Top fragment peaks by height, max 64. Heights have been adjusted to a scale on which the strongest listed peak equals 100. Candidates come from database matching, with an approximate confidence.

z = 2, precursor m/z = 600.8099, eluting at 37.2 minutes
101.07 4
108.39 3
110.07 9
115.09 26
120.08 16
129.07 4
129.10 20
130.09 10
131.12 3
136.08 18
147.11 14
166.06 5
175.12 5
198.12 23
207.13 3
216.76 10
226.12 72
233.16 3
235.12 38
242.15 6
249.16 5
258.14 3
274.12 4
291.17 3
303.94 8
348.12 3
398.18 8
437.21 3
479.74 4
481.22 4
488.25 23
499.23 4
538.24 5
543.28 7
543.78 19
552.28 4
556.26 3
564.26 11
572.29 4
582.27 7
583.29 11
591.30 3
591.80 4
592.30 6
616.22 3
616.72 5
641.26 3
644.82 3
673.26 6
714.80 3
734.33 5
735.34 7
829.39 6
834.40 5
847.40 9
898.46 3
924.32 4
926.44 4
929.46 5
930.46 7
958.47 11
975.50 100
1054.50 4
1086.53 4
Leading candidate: PQPGRENFQK
Estimated probability: 65%
Measured neutral mass: 1199.605 Da
Marked peaks: {"101.07": "immonium Q", "120.08": "immonium F", "129.10": "y1-H2O", "130.09": "y1-NH3", "147.11": "y1", "198.12": "a2", "226.12": "b2", "258.14": "y2-NH3", "479.74": "y8-NH3²⁺", "488.25": "y8²⁺", "543.28": "y9-H2O²⁺", "543.78": "y9-NH3²⁺", "552.28": "y9²⁺", "591.80": "precursor-H2O²⁺", "592.30": "precursor-NH3²⁺", "898.46": "a8", "926.44": "b8", "958.47": "y8-NH3", "975.50": "y8", "1054.50": "b9", "1086.53": "y9-NH3"}

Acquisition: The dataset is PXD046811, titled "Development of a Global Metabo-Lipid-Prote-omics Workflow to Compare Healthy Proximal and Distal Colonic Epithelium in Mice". organism=Mus musculus. Sample conditions: genotype: wild type; health: healthy. Protein digestion was performed with trypsin. Acquisition: HCD on Q Exactive HF-X.